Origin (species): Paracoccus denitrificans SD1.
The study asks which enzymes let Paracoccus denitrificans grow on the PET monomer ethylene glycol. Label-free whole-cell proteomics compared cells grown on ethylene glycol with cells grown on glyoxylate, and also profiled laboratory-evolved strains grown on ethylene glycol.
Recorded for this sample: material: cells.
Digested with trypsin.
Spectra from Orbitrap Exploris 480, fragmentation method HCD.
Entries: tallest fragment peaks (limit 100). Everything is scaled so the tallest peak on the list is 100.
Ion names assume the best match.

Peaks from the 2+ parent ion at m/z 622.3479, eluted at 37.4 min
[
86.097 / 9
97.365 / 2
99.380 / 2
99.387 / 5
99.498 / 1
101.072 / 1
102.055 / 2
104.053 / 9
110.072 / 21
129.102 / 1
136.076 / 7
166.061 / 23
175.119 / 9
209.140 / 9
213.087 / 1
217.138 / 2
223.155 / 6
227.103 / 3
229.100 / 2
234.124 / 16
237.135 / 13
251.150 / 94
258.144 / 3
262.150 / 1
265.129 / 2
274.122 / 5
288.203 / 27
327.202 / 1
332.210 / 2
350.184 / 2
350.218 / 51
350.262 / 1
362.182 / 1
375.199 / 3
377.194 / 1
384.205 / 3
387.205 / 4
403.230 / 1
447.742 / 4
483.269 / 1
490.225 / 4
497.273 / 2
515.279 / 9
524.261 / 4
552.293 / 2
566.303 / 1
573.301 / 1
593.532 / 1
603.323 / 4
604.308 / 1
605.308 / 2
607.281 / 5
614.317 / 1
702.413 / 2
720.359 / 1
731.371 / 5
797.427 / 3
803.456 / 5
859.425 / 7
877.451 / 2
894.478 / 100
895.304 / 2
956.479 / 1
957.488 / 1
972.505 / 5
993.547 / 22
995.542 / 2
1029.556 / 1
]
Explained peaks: 894.478 = y(8), 251.150 = b(2), 350.218 = b(3), 288.203 = y(2), 993.547 = y(9), 110.072 = Imm-H, 237.135 = int HV, 175.119 = y(1), 86.097 = Imm-L/I, 209.140 = int HV-28, 223.155 = a(2), 607.281 = int PGSLHD, 447.742 = y(8)^2, 258.144 = int GSL, 797.427 = y(7), 497.273 = y(9)^2, 877.451 = y(8)-17, 332.210 = b(3)-18, 403.230 = y(3)
Best match: IHVPGSLHDIR
Match confidence: very strong, 99%
Other candidates: n/a
Modifications: none
Chemical formula: C55H90N18O15
Calculated monoisotopic mass: 1242.6833 Da
Precursor mass error: -1.7 ppm
Bond coverage: 6 of 10
Order not shown by the fragments: I1-H2, G5-H8